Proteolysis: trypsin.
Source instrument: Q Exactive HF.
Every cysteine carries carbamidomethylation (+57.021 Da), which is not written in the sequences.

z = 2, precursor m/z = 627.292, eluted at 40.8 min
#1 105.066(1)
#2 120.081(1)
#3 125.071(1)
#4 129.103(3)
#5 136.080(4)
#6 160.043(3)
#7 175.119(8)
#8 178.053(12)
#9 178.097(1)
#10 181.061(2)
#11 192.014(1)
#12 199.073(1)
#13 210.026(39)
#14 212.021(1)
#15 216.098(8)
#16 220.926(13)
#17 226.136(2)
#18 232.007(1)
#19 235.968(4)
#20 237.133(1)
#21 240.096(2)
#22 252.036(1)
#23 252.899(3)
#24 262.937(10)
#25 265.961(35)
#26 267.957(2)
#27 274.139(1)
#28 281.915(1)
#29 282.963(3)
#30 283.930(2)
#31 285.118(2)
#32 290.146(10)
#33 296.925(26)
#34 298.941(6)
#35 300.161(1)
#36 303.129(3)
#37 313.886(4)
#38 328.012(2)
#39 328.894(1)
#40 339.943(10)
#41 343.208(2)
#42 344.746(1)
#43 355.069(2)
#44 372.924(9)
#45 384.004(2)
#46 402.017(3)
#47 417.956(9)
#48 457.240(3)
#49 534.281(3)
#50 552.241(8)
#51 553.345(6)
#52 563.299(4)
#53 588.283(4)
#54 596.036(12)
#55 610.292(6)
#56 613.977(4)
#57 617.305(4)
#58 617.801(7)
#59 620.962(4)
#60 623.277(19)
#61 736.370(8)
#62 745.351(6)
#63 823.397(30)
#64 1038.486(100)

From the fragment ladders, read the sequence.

Since the precursor at m/z 627.292 has charge 2+, its neutral mass is 1252.569 Da.

y ladder, starting at 19.018 for water plus a proton, read from the C-terminus:
y1 175.119: +156.101 = R
y2 290.146: +115.027 = D
y4 552.241: +262.095 = a gap that may be D + F, or M + M (this step gives no order)
y5 623.277: +71.036 = A
y6 736.370: +113.093 = L/I
y7 823.397: +87.027 = S
y9 1038.486: +215.089 = a gap that may be N + T, or Q + S (this step gives no order)
How far from the last y ion to MH+? 215.09 = a gap that may be N + T, or Q + S (this step gives no order)

Stepping through the b ions from the N-terminus, beginning from a proton (1.007):
b2 216.098: +215.091 = a gap that may be N + T, or Q + S (this step gives no order)
b3 303.129: +87.031 = S

Between the cleavages of b 303.129 and y 823.397, by the precursor mass: 128.06 = Q

The steps fix [215.091]SQSLA[262.095]DR, where a mass stands for residues that they leave open. L is written for L/I.

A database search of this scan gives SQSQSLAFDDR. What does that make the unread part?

SQ weighs 215.091, for the gap of 215.091.
FD weighs 262.095, for the gap of 262.095.
Its calculated mass is 1252.568 Da, and the precursor gives 1252.569.

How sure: near certain
Fragment assignments:
mz,ion
175.12,y1
290.15,y2
552.24,y4
623.28,y5
736.37,y6
823.40,y7
1038.49,y9
216.10,b2
303.13,b3
199.07,b2-NH3
285.12,b3-H2O
120.08,immonium F